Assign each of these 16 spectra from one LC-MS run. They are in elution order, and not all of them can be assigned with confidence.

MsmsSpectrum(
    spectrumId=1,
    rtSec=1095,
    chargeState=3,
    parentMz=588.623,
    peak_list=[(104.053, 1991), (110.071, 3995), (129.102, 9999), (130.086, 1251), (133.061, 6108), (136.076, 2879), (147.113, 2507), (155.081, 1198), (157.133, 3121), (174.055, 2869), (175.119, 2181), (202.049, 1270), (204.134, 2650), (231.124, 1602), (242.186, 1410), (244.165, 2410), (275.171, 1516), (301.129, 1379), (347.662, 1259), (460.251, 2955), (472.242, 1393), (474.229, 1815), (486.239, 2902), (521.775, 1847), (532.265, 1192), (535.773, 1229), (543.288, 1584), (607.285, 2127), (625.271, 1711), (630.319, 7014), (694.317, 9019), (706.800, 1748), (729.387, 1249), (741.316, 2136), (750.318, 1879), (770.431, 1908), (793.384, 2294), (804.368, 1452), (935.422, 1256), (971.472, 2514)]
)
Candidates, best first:
* LKHYGPGW[+31.9898]VSM[+15.9949]ANAGK - moderate
Assignments: 129.102 y1-18 | 694.317 y7 | 630.319 y7-64 | 110.071 immonium H | 460.251 y5 | 486.239 b8^2 | 136.076 immonium Y | 204.134 y2 | 971.472 b8 | 147.113 y1 | 793.384 y8 | 607.285 y6 | 104.053 immonium M | 543.288 y6-64 | 275.171 y3 | 242.186 b2 | 301.129 int. HY | 347.662 y7^2 | 130.086 y1-17 | 729.387 y8-64 | 535.773 b9^2 | 155.081 int. GP

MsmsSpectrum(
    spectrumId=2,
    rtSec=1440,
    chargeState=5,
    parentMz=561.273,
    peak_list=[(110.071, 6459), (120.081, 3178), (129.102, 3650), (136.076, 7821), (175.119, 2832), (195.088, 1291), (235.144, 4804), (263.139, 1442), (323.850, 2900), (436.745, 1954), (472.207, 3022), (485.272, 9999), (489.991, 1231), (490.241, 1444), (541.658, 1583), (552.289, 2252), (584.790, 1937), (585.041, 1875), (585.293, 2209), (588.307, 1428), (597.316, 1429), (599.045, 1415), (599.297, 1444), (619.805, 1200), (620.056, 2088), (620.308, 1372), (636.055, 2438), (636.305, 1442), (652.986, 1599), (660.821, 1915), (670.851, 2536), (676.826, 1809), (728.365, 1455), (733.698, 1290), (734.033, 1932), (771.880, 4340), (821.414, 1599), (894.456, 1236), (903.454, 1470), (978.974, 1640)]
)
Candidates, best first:
* VYM[+15.9949]GHGGKPW[+31.9898]VSDFSHPHYLAGRR - very low
Assignments: 485.272 y8^2 | 136.076 immonium Y | 110.071 immonium H | 235.144 a2 | 771.880 y13^2 | 120.081 immonium F | 323.850 y8^3 | 175.119 y1 | 670.851 y11^2 | 436.745 y7^2 | 734.033 y19^3+i | 978.974 y16^2 | 652.986 y16^3 | 821.414 y14^2 | 728.365 y12^2 | 263.139 b2 | 597.316 y10^2 | 588.307 y10-18^2 | 195.088 int. GH | 733.698 y19^3

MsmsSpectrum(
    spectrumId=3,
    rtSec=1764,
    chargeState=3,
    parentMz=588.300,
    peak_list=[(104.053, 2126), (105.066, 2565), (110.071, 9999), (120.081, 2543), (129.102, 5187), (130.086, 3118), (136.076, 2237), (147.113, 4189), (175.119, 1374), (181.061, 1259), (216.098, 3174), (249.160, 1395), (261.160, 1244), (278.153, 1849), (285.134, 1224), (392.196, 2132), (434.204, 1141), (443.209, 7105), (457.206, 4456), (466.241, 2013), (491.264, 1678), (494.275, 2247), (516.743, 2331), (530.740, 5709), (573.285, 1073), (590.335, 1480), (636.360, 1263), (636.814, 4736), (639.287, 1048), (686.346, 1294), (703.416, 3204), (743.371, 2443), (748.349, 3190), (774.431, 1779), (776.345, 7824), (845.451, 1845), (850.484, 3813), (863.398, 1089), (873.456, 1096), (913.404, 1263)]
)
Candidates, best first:
* YREW[+3.9949]HHFLVVNMK - high
Assignments: 110.071 immonium H | 776.345 b5 | 530.740 b7^2 | 129.102 y1-18 | 636.814 b9^2 | 457.206 b6^2 | 147.113 y1 | 850.484 y7 | 703.416 y6 | 748.349 a5 | 130.086 y1-17 | 120.081 immonium F | 743.371 b11^2 | 494.275 y8^2 | 136.076 immonium Y | 392.196 y3 | 104.053 immonium M | 278.153 y2 | 491.264 y4 | 590.335 y5 | 686.346 b10^2 | 913.404 b6 | 261.160 int. FL | 285.134 int. HF | 639.287 b4

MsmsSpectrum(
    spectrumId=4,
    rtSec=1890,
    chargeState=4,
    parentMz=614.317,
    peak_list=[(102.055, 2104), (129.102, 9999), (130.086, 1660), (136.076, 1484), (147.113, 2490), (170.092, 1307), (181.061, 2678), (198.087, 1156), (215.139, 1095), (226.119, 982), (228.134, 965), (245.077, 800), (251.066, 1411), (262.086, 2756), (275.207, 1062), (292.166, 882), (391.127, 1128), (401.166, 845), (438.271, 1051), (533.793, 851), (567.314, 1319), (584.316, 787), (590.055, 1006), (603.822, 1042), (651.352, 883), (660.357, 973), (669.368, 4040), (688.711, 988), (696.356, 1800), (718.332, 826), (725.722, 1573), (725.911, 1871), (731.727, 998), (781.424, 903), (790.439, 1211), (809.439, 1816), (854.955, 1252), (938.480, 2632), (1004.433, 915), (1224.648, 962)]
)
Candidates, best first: none found

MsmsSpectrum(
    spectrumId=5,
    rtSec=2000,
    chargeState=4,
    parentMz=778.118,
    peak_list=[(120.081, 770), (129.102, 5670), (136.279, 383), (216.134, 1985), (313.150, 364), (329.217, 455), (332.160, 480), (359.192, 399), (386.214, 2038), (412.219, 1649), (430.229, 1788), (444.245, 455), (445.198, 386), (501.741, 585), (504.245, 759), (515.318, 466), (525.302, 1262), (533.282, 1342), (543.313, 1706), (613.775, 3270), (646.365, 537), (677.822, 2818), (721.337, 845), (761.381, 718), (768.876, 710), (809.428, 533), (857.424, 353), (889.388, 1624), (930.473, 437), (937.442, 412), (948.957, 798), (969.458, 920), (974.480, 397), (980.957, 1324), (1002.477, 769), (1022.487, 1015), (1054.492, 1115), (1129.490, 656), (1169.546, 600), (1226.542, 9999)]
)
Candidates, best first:
* SRW[+31.9898]QQGNIFSC[+57.0215]SVM[+15.9949]HEALHNRFTQK - very low
Assignments: 129.102 y1-18 | 889.388 b7 | 980.957 y16^2 | 1054.492 y17^2 | 1022.487 y17-64^2 | 948.957 y16-64^2 | 120.081 immonium F | 1002.477 b8 | 501.741 b8^2 | 937.442 y15^2 | 359.192 y3-17 | 974.480 a8 | 445.198 b7^2 | 857.424 y14^2

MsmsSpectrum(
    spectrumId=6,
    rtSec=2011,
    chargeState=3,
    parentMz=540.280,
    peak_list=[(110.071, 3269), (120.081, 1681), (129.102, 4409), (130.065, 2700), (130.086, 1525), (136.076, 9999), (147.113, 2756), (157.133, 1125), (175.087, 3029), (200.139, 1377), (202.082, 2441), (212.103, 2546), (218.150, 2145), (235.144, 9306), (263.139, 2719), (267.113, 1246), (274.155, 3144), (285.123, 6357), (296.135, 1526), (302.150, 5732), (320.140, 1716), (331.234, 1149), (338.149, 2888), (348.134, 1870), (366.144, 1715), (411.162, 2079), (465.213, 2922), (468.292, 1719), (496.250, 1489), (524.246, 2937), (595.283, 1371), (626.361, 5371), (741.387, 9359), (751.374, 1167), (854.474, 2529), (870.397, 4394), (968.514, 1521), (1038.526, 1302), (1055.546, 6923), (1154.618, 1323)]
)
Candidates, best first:
* VW[+15.9949]YVSNIDGTHIAK - moderate
Assignments: 136.076 immonium Y | 741.387 y7 | 235.144 int. YV-28 | 1055.546 y10 | 302.150 b2 | 626.361 y6 | 129.102 y1-18 | 110.071 immonium H | 274.155 a2 | 465.213 b3 | 338.149 int. W[+15.9949]Y-28 | 147.113 y1 | 263.139 int. YV | 854.474 y8 | 202.082 int. SN | 218.150 y2 | 411.162 int. DGTH | 468.292 y4 | 366.144 int. W[+15.9949]Y | 296.135 int. GTH | 130.086 y1-17 | 968.514 y9 | 200.139 y2-18 | 1154.618 y11 | 1038.526 y10-17 | 751.374 y13-18^2 | 331.234 y3

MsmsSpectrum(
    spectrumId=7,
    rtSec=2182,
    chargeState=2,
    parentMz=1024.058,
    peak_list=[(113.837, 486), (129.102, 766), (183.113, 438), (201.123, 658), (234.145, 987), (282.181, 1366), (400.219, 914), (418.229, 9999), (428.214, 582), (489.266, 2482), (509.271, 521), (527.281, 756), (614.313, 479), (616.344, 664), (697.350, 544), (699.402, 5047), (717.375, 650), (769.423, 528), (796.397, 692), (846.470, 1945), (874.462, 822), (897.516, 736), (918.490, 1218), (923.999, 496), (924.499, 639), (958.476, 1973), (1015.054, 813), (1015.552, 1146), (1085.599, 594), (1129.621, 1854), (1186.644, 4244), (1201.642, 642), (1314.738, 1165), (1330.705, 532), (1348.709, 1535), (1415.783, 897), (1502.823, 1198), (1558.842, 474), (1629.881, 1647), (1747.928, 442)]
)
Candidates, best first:
* VTVSSASTKGPSVFPLAPSSK - very high
Assignments: 418.229 y4 | 699.402 y7 | 1186.644 y12 | 489.266 y5 | 846.470 y8 | 1129.621 y11 | 1629.881 b17 | 1348.709 b14 | 282.181 b3-18 | 918.490 b10 | 1502.823 y15 | 1314.738 y13 | 1015.552 precursor-18^2+i | 234.145 y2 | 400.219 y4-18 | 1415.783 y14 | 874.462 y18^2 | 1015.054 precursor-18^2 | 129.102 y1-18 | 527.281 b6-18 | 201.123 b2 | 1201.642 b13 | 924.499 y19^2+i | 1330.705 b14-18 | 923.999 y19^2 | 614.313 b7-18 | 1558.842 b16 | 1747.928 y18 | 183.113 b2-18

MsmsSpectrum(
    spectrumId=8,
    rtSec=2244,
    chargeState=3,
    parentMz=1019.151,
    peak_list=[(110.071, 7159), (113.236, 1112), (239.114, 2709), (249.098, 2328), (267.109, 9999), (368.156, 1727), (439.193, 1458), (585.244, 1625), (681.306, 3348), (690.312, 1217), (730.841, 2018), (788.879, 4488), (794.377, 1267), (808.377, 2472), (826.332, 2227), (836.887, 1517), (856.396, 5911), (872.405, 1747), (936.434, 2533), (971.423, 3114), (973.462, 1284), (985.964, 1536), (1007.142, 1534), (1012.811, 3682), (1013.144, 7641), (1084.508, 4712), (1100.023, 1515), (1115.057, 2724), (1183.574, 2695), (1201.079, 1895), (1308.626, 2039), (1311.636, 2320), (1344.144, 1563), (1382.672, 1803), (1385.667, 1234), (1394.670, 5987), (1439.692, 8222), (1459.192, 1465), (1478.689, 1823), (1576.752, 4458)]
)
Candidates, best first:
* HETASQGDTHTLTVHGAQVLDSAIYSC[+57.0215]R selected as M+1 - very high
Assignments: 267.109 b2 | 1439.692 y13 | 1013.144 precursor-17^3 | 110.071 immonium H | 1394.670 y26^2 | 856.396 y7 | 1084.508 y9 | 788.879 y14^2 | 1576.752 y14 | 1012.811 precursor-18^3 | 681.306 y5-17 | 971.423 y8 | 1115.057 y20^2 | 239.114 a2 | 1183.574 y10 | 936.434 b18^2 | 808.377 b15^2 | 249.098 b2-18 | 1311.636 y11 | 826.332 b8 | 1308.626 y24^2 | 730.841 b14-18^2 | 1201.079 y22^2 | 1478.689 b14 | 1382.672 y12 | 872.405 b17^2 | 368.156 b3 | 585.244 y4 | 1344.144 y25^2 | 985.964 b19^2 | 836.887 b16^2 | 1100.023 b21^2 | 1459.192 y27^2 | 439.193 b4 | 1385.667 y26-18^2 | 690.312 b13^2

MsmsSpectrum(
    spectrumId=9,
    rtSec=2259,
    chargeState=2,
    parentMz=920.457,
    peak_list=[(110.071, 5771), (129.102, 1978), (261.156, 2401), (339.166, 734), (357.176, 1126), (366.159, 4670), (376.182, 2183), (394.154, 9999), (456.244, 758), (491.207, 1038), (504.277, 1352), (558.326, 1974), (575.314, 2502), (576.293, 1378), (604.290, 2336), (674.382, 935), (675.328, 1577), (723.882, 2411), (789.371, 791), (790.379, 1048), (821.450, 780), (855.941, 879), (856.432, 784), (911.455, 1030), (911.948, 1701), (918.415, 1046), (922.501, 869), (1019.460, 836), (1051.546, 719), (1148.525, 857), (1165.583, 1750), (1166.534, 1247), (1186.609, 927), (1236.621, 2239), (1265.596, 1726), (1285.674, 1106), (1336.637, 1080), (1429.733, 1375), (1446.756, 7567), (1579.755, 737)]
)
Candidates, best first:
* C[+39.9949]LHPLANETFVAKDNK - moderate
Assignments: 394.154 b3 | 1446.756 y13 | 110.071 immonium H | 366.159 a3 | 575.314 y5 | 723.882 y13^2 | 261.156 y2 | 604.290 b5 | 1236.621 y11 | 376.182 y3 | 129.102 y1-18 | 1165.583 y10 | 1265.596 b11 | 911.948 precursor-17^2 | 675.328 b6 | 576.293 a5 | 1429.733 y13-17 | 504.277 y4 | 1166.534 b10 | 1336.637 b12 | 790.379 b14^2 | 918.415 b8 | 491.207 b4 | 911.455 precursor-18^2 | 674.382 y6 | 922.501 y8 | 1148.525 b10-18 | 1019.460 b9 | 789.371 b7 | 821.450 y7 | 1579.755 b14 | 1051.546 y9

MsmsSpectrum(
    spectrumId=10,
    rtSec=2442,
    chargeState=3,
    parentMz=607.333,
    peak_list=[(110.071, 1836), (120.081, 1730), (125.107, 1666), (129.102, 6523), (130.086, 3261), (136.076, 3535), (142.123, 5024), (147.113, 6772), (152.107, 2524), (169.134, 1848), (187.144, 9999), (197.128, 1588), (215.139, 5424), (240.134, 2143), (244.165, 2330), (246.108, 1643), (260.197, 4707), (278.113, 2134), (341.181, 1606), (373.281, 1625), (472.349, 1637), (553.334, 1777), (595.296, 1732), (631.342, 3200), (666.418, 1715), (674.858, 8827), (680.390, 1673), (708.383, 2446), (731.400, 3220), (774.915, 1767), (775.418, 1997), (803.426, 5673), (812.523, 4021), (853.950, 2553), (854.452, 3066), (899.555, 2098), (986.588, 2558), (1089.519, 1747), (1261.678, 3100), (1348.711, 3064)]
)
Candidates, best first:
* LTGSLSGW[+31.9898]SSPKDVILK - high
Assignments: 187.144 y3^2 | 674.858 y12^2 | 147.113 y1 | 129.102 y1-18 | 803.426 y15^2 | 215.139 b2 | 260.197 y2 | 812.523 y7 | 130.086 y1-17 | 731.400 y13^2 | 631.342 y11^2 | 1261.678 y11 | 854.452 y16^2+i | 1348.711 y12 | 986.588 y9 | 853.950 y16^2 | 244.165 a3 | 899.555 y8 | 775.418 y14^2+i | 553.334 int. PKDVI | 774.915 y14^2 | 666.418 int. PKDVIL | 246.108 int. TGS | 472.349 y4 | 373.281 y3 | 341.181 b4-18 | 197.128 b2-18

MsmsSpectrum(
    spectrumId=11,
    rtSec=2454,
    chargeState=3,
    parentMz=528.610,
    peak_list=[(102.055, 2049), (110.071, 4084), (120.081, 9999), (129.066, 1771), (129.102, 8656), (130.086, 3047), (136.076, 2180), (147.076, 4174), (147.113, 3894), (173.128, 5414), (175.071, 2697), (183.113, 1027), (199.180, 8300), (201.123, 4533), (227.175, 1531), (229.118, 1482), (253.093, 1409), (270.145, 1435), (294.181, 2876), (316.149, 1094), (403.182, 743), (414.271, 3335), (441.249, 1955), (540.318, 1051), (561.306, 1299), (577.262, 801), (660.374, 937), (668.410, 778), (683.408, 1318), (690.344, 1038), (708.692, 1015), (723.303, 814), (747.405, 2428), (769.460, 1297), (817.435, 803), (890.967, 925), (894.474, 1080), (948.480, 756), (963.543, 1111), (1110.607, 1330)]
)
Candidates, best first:
* W[+31.9898]KETLFSVM[+15.9949]PGLK - high
Assignments: 120.081 immonium F | 129.102 y1-18 | 147.113 y1 | 414.271 y4 | 130.086 y1-17 | 747.405 y7 | 102.055 immonium E | 683.408 y7-64 | 561.306 y5 | 894.474 y8 | 690.344 b5 | 660.374 y6 | 577.262 b4

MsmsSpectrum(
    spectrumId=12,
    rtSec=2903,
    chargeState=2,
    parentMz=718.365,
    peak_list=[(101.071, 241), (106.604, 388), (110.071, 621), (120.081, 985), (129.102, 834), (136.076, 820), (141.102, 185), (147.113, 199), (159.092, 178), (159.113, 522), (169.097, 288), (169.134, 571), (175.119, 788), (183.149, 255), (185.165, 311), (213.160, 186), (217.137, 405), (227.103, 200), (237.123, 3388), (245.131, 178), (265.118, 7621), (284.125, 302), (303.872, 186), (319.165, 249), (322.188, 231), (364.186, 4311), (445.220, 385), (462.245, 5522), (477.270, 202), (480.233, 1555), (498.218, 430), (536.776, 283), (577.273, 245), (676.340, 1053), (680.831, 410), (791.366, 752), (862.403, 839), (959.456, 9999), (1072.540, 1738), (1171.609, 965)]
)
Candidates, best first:
* TYVLPADVDPW[+3.9949]R - high
Assignments: 959.456 y8 | 265.118 b2 | 462.245 y3 | 364.186 b3 | 237.123 a2 | 1072.540 y9 | 480.233 y8^2 | 676.340 y5 | 1171.609 y10 | 862.403 y7 | 136.076 immonium Y | 175.119 y1 | 791.366 y6 | 498.218 int. PADVD | 445.220 y3-17 | 185.165 int. VL-28 | 284.125 int. PAD | 169.097 int. PA | 536.776 y9^2 | 577.273 y4 | 477.270 b4 | 213.160 int. VL | 141.102 int. PA-28 | 159.092 immonium W

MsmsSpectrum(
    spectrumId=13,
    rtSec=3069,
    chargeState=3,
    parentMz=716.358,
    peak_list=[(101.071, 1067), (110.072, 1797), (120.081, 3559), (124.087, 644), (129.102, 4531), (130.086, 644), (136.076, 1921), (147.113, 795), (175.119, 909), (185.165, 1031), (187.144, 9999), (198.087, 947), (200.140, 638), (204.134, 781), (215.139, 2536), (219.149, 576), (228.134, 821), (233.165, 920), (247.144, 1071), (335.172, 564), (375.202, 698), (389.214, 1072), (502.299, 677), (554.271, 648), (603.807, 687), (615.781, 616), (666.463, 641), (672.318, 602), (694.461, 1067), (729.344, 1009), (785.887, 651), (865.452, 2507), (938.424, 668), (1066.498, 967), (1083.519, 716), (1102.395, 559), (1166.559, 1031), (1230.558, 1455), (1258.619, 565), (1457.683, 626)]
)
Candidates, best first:
* TLGSAFLNIM[+15.9949]W[+31.9898]PHEIANGK - high
Assignments: 187.144 a2 | 129.102 y1-18 | 120.081 immonium F | 215.139 b2 | 865.452 y8 | 110.072 immonium H | 1230.558 y10 | 389.214 y4 | 1166.559 y10-64 | 729.344 y12^2 | 1066.498 y9-17 | 228.134 int. LN | 147.113 y1 | 204.134 y2 | 1083.519 y9 | 375.202 int. FLN | 502.299 y5 | 785.887 y13^2 | 130.086 y1-17 | 200.140 int. LN-28 | 1457.683 y12 | 615.781 y10^2 | 672.318 y11^2

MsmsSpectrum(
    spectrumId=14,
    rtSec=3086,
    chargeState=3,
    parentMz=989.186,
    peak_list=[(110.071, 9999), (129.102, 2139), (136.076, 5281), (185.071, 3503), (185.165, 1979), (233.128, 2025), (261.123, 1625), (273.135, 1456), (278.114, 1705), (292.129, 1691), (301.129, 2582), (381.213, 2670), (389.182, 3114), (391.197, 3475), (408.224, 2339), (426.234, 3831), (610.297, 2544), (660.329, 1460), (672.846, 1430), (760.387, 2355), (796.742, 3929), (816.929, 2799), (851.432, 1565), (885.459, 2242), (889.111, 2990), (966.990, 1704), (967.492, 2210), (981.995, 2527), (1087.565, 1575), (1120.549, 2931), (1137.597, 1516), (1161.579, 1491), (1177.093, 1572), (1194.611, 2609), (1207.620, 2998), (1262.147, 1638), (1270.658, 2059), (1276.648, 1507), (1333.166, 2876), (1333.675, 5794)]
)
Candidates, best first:
* VVNIETEAFSALHPSGLPELESRARSR - very low
Assignments: 110.071 immonium H | 1270.658 y23^2 | 1262.147 y23-17^2 | 1161.579 b11

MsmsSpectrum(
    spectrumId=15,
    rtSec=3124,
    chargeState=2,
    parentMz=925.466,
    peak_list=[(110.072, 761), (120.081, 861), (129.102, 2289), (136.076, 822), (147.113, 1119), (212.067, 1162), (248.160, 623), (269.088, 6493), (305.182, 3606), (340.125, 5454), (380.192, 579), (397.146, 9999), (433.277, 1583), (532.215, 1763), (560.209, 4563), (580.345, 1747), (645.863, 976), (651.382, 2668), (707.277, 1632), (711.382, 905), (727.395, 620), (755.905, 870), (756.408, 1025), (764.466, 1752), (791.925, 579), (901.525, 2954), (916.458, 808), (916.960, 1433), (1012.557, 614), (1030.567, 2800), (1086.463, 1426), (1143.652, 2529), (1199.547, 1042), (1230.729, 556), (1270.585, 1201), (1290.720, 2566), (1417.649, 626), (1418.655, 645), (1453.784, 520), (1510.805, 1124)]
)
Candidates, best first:
* N[-17.0265]NGAGYFLEHLAFKGTK - very low
* NN[-17.0265]GAGYFLEHLAFKGTK - very low
The doubt is over which residue is modified.
Assignments (top candidate): 397.146 b5 | 269.088 b3 | 340.125 b4 | 560.209 b6 | 305.182 y3 | 901.525 y8 | 1030.567 y9 | 651.382 y6 | 1290.720 y11 | 1143.652 y10 | 129.102 y1-18 | 532.215 a6 | 764.466 y7 | 580.345 y5 | 707.277 b7 | 433.277 y4 | 916.960 precursor-17^2 | 1086.463 b10 | 1270.585 b12 | 212.067 b2 | 1510.805 y13 | 147.113 y1 | 1199.547 b11 | 756.408 y13^2+i | 645.863 y11^2 | 755.905 y13^2 | 120.081 immonium F | 136.076 immonium Y | 916.458 precursor-18^2 | 110.072 immonium H | 1418.655 b13+i | 1417.649 b13 | 248.160 y2 | 727.395 y12^2 | 1012.557 y9-18 | 380.192 int. LEH | 1453.784 y12

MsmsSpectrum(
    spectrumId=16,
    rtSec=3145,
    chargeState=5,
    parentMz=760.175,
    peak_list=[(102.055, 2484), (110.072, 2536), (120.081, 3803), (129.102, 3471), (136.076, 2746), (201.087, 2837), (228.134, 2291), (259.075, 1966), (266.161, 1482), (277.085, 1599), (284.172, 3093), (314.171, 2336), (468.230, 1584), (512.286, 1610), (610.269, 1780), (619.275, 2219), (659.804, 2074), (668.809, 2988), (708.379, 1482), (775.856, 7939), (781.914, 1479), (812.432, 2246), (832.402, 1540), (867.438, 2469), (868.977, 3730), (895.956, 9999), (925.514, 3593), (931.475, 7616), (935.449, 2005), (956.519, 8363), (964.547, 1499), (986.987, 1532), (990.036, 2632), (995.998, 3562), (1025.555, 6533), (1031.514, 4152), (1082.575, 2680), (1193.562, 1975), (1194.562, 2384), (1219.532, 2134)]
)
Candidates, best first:
* EM[+15.9949]IESMKEGSVVVDLAAEAGGNFETTKPGELYIHK selected as M+1 - high
Assignments: 895.956 y16^2 | 956.519 y8 | 775.856 b14^2 | 931.475 y17^2 | 1031.514 y19^2 | 120.081 immonium F | 995.998 y18^2 | 129.102 y1-18 | 284.172 y2 | 668.809 b12^2 | 201.087 int. AE | 136.076 immonium Y | 110.072 immonium H | 102.055 a1 | 867.438 y15^2 | 314.171 int. VVD | 619.275 b11^2 | 1219.532 b11-18 | 659.804 b12-18^2 | 259.075 b2-18 | 610.269 b11-18^2 | 277.085 b2 | 832.402 b15^2 | 986.987 y18-18^2 | 266.161 y2-18 | 708.379 y12^2 | 781.914 y13^2

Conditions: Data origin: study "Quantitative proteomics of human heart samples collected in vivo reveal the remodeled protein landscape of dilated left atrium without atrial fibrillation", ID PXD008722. Derived from Homo sapiens. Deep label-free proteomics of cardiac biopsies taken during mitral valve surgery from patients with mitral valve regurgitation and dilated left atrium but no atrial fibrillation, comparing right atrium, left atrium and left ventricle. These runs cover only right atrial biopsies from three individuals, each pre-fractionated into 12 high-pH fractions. Recorded for this sample: material: right atrium biopsy; clinical group: mitral valve regurgitation; fraction: 6. Enzymatic digestion was performed using trypsin. The peptide ions were fragmented by HCD; the mass spectrometer was Q Exactive.